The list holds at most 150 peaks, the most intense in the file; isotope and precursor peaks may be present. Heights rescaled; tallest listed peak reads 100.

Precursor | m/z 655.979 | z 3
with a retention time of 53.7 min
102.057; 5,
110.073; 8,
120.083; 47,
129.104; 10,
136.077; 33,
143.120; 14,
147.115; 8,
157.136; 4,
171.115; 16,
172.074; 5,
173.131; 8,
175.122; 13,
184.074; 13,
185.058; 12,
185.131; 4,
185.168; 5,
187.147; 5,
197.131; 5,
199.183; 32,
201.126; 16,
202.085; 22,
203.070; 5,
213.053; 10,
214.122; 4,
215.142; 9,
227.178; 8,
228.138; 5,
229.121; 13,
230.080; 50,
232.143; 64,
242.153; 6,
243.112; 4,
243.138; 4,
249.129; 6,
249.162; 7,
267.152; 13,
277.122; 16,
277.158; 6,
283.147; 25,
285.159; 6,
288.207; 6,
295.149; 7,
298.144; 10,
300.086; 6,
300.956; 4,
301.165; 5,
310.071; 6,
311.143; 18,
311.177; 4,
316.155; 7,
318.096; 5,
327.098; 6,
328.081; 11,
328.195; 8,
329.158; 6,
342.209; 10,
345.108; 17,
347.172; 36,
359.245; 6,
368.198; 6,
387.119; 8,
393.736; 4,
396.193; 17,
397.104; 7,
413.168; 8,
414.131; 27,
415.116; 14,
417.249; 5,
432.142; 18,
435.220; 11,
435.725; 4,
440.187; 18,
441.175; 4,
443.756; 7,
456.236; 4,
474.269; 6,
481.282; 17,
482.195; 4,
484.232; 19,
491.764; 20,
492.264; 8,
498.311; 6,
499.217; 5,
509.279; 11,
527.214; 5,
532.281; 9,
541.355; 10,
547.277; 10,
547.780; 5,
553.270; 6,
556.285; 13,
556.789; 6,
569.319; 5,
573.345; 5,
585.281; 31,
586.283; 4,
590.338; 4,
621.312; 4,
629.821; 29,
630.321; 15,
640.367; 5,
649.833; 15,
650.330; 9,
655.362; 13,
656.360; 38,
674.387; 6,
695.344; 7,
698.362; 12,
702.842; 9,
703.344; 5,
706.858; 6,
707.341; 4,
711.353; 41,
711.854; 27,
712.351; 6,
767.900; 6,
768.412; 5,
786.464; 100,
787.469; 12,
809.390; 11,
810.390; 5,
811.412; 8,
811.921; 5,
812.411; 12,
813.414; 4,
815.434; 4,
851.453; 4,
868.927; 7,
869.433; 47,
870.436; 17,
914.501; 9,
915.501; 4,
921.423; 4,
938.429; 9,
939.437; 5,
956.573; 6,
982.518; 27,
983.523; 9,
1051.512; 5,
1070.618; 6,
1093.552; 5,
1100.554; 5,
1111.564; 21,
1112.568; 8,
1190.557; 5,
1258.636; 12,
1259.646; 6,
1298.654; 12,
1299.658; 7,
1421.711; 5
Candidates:
* NDDSIYFELGNITHN(+0.98)GR: very high
Bonds covered: 15 of 16
Neutral mass: 1964.915 Da
Annotated peaks:
102.057	Imm-E
110.073	Imm-H
120.083	Imm-F
136.077	Imm-Y
143.120	internal LG-CO
171.115	internal LG
172.074	internal GN
173.131	internal SI-CO
175.122	y1
185.058	internal DS-H2O
187.147	internal IT-CO
197.131	internal IT-H2O
201.126	internal SI
202.085	a2
203.070	internal DS
213.053	b2-NH3
215.142	internal IT
228.138	internal NI
230.080	b2
232.143	y2
243.138	internal EL
249.162	internal IY-CO
277.122	internal FE
277.158	internal IY
283.147	internal YF-CO
285.159	internal LGN
298.144	internal DSI-H2O
300.086	internal DDS-H2O
311.143	internal YF
316.155	internal DSI
318.096	internal DDS
327.098	b3-H2O
328.081	b3-NH3
345.108	b3
347.172	y3
414.131	b4-H2O
415.116	b4-NH3
432.142	b4
435.220	y8++
435.725	y8++ isotope
440.187	internal YFE
484.232	y4
491.764	y9++
492.264	y9++ isotope
527.214	b5-H2O
547.277	y10-H2O++
547.780	y10-H2O++ isotope
553.270	internal IYFE
556.285	y10++
556.789	y10++ isotope
585.281	y5
586.283	y5 isotope
621.312	y11-NH3++
629.821	y11++
630.321	y11++ isotope
698.362	y6
702.842	y12-NH3++
703.344	y12-NH3++ isotope
711.353	y12++
711.854	y12++ isotope
712.351	y12++ 2nd isotope
767.900	y13++
811.412	y14++
811.921	y14++ isotope
812.411	y7
813.414	y7 isotope
868.927	y15++
869.433	y8
870.436	y8 isotope
982.518	y9
983.523	y9 isotope
1093.552	y10-H2O
1111.564	y10
1112.568	y10 isotope
1258.636	y11
1259.646	y11 isotope
1421.711	y12

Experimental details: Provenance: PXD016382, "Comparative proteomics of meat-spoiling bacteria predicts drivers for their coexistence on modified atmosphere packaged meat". Recorded for this sample: material: bacterial cells; medium: meat simulation medium; time: exponential growth phase. Proteolysis: trypsin. Fragmentation by HCD; spectra measured on Q Exactive HF-X.